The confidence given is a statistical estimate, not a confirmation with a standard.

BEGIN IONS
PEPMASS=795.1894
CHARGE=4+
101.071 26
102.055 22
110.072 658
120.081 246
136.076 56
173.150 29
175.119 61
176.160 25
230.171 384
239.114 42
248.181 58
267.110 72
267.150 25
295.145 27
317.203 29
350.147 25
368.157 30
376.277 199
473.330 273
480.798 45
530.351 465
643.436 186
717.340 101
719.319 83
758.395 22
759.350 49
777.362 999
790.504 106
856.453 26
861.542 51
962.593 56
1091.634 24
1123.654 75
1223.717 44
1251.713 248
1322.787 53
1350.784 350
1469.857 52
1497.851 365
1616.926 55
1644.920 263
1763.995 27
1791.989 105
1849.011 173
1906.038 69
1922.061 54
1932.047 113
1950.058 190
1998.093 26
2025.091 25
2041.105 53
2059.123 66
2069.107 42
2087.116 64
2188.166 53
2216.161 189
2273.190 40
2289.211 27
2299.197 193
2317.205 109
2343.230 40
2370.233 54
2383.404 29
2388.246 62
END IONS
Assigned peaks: {"y1+": 376.277, "y2+": 473.330, "y3+": 530.351, "y4+": 643.436, "y5+": 790.504, "y6+": 861.542, "y7+": 962.593, "y8+": 1091.634, "b1+": 317.203, "b5++": 480.798, "b6+": 1123.654, "b7+": 1251.713, "b8+": 1350.784, "b9+": 1497.851, "b10+": 1644.920, "b11+": 1791.989, "b12+": 1849.011, "b13+": 1950.058, "b14+": 2087.116, "b15+": 2216.161, "b16+": 2317.205, "b17+": 2388.246, "b13-H2O+": 1932.047, "b14-H2O+": 2069.107, "b16-H2O+": 2299.197, "b17-H2O+": 2370.233, "a7+": 1223.717, "a8+": 1322.787, "a9+": 1469.857, "a10+": 1616.926, "a11+": 1763.995, "a13+": 1922.061, "a14+": 2059.123, "a15+": 2188.166, "a16+": 2289.211, "internal TH": 239.114, "internal HE": 267.110, "internal FF-CO": 267.150, "internal FF": 295.145, "internal THE-H2O": 350.147, "internal THE": 368.157, "Imm-Q": 101.071, "Imm-E": 102.055, "Imm-H": 110.072, "Imm-F": 120.081, "Imm-Y": 136.076, "cleaved tag": 230.171}
ID: [TMT6plex]-STANK[TMT6plex]YQVFFFGTHETAFLGPK[TMT6plex]
Conf.: confident, 99%
Alternative assignments: none close
Modifications: a TMT 6/10/11-plex tag on the N-terminus, a TMT 6/10/11-plex tag on K5 and a TMT 6/10/11-plex tag on K22 | Theoretical neutral mass: 3176.7267 Da | Bonds covered: 18 of 21 | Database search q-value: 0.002 | Source protein: Hepatoma-derived growth factor (HDGF, P51858) | Organism: Homo sapiens | Precursor neutral mass: 3176.728 Da | Residues whose order the peaks leave open: T2-K5

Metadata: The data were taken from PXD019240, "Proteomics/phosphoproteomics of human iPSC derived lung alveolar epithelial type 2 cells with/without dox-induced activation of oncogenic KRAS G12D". Sample from Homo sapiens. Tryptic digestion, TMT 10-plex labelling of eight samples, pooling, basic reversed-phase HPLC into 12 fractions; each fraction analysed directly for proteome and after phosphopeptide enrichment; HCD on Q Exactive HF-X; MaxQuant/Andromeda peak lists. The enzyme used for digestion was trypsin. The mass spectrometer used for acquisition was Q Exactive HF-X. The software merged each recognised isotope cluster into one peak at charge 1.